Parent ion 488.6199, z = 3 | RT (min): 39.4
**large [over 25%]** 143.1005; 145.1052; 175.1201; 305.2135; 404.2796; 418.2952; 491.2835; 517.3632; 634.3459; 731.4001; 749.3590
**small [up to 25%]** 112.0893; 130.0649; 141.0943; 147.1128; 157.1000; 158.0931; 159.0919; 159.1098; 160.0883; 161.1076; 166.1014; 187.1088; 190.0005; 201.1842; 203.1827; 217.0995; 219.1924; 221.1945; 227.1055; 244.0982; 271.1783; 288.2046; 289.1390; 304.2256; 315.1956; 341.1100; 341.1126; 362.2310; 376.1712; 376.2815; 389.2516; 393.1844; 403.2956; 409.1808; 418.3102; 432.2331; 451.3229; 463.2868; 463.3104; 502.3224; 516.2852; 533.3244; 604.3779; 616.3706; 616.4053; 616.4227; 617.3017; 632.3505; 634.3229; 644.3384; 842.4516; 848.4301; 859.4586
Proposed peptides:
1. (+304.21)-VLVVDQLSMR [0.99]
Modifications: an iTRAQ 8-plex tag on the N-terminus; Chemical formula: C57[13C]7H114N17[15N]O18S; Calculated mass: 1462.8484 Da; Intensity explained: 35%; Cleavages seen: 7 of 9; Protein: Syntaxin-binding protein 1 (Stxbp1, O08599); Position in protein: 30-39; Species: Mus musculus; Precursor neutral mass: 1462.838 Da
Interpreted peaks: b1 at 404.2796, b2 at 517.3632, y1 at 175.1201, cleaved tag at 305.2135, y6 at 749.3590, y1-17 at 158.0931, y5 at 634.3229, b3 at 616.4227, y3-17 at 376.1712, y7 at 848.4301, y3 at 393.1844, y5-17 at 617.3017, a1 at 376.2815

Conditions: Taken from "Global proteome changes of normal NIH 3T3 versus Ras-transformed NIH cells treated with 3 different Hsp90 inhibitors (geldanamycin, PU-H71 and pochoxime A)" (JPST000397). In terms of species, the sample is from Mus musculus. Recorded for this sample: material: cultured fibroblast cells; time: 24 h treatment; medium: DMEM with 10% fetal bovine serum; mixed in run: normal NIH-3T3 and Ras-transformed NIH-3T3 cells treated with vehicle (DMSO), geldanamycin, PU-H71 or pochoxime A. Proteolytic enzyme: trypsin. Instrument | TripleTOF 5600.